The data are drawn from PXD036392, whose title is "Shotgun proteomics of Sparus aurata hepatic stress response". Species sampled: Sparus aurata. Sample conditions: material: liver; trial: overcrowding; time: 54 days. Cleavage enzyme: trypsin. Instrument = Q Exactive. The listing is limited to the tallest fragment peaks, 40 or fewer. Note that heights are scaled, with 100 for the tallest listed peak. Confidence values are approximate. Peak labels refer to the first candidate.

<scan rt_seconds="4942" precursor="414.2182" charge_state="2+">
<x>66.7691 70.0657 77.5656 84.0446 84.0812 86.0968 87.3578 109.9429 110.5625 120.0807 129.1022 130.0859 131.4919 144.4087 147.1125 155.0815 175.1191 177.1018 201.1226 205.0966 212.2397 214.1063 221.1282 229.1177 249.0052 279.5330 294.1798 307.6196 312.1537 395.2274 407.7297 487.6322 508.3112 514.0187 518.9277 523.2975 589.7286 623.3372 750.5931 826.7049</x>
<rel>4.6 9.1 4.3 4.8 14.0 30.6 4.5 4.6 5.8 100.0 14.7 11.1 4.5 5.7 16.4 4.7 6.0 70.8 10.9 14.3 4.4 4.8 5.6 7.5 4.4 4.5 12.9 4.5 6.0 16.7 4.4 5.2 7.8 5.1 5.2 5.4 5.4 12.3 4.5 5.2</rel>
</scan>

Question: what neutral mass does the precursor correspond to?
(m/z − 1.00728) × 2 = 826.422 Da.

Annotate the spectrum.
y1 = 147.11, y2 = 294.18, y3 = 395.23, y4 = 508.31, y5 = 623.34, b2 = 205.10, y1-H2O = 129.10, y1-NH3 = 130.09, a2 = 177.10, int DI-CO = 201.12, int DI = 229.12, imm K-NH3 = 84.08, imm L/I = 86.10, imm F = 120.08

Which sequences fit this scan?
  GFDITFK, 99%